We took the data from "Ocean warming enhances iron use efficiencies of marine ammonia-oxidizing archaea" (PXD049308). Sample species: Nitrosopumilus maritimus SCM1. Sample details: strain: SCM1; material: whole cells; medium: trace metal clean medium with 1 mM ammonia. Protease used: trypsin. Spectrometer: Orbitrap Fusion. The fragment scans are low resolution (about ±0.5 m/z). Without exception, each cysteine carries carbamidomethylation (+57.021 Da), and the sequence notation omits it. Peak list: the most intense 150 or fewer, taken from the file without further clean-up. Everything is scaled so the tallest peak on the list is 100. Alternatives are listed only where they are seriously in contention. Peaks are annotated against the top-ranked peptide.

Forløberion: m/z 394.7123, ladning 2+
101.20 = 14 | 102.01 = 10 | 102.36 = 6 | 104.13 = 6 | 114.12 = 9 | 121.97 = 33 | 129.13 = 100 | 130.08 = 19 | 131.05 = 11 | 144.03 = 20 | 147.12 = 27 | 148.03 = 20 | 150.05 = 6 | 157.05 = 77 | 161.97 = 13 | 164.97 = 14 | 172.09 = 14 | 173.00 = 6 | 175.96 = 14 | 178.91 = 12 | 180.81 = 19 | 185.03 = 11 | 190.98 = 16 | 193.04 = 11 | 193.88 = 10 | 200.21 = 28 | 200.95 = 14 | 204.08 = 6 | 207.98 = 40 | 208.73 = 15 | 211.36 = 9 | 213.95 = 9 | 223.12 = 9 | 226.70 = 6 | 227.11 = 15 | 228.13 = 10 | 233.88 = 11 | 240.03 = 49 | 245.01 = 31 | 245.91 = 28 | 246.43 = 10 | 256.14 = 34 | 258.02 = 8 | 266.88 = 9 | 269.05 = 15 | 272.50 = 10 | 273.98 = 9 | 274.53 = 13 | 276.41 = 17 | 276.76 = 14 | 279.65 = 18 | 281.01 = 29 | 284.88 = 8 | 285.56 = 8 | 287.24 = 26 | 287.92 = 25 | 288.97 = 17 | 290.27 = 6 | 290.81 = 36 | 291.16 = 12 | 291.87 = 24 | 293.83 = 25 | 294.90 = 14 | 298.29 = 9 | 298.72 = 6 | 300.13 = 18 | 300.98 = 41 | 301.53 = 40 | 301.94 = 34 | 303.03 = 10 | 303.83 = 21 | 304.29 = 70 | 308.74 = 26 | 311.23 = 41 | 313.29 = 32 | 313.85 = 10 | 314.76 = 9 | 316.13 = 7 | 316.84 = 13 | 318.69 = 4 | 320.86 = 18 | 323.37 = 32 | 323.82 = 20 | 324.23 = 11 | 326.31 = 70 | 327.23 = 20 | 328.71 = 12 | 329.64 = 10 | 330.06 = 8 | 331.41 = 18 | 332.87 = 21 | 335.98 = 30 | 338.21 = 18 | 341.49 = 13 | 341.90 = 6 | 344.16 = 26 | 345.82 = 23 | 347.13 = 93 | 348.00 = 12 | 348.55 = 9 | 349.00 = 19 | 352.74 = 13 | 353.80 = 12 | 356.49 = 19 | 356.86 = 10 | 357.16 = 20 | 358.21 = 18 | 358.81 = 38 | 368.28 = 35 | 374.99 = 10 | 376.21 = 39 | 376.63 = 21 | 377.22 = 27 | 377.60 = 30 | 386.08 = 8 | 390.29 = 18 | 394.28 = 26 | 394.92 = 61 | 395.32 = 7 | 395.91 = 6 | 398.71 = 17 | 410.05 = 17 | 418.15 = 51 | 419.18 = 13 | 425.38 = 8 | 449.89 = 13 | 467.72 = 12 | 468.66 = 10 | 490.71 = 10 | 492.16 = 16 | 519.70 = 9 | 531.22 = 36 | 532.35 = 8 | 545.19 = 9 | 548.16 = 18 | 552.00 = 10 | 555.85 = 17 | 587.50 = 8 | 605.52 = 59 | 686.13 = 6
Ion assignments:
| m/z | ion |
|---|---|
| 147.12 | y1 |
| 347.13 | y3 |
| 418.15 | y4 |
| 531.22 | y5 |
| 258.02 | b2 |
| 129.13 | y1-H2O |
| 240.03 | b2-H2O |
| 419.18 | y4 isotope |
| 532.35 | y5 isotope |
Ranking: {"EQLAAEK": "90%"}
Modifications: none; Molecular formula: C33H57N9O13; Calculated mass: 787.4076 Da; Bond coverage: 4 of 6; Protein: Thermosome (Nmar_1792, A9A3Y8); Organism: Nitrosopumilus maritimus; Order taken from the database: E1-Q2, A5-E6